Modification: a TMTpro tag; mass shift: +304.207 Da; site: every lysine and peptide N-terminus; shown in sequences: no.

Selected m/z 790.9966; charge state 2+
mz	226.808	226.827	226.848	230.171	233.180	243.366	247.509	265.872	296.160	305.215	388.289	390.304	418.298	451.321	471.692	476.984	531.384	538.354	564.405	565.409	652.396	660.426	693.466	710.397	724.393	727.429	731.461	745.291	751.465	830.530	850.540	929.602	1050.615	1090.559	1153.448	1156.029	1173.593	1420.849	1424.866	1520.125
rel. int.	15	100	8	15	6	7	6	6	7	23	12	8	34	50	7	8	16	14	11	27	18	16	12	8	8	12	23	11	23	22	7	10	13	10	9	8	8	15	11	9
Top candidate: LIEAVVNSK
Reliability: 0.99
Molecular formula: C59[13C]14H127N13[15N]4O20
Theoretical neutral mass: 1579.9794 Da
Share of listed intensity explained: 44%
Cleavages seen: 8 of 8
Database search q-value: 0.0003
Protein: Uncharacterized protein (Bd3850, Q6MGS2)
Protein positions: 534-542
Stretches of unproven order: none
Labelled peaks:
intact tag: 305.215
a1: 390.304
b1: 418.298
y1: 451.321
b2: 531.384
y2: 538.354
y3: 652.396
b3: 660.426
b4: 731.461
y4: 751.465
b5: 830.530
y5: 850.540
b6: 929.602
y7: 1050.615

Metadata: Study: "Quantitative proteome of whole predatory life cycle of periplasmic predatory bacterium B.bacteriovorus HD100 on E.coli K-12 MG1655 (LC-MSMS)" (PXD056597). Organism: Bdellovibrio bacteriovorus HD100. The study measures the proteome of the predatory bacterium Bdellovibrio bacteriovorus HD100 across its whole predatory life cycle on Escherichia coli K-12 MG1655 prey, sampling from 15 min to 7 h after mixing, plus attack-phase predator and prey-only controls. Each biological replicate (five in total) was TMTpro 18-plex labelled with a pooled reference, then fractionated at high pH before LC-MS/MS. Sample conditions: strain: HD100 and K-12 MG1655; material: cell pellet; genotype: wild type; medium: Ca/HEPES buffer. The peptides result from digestion with trypsin. Source instrument: Orbitrap Fusion Lumos.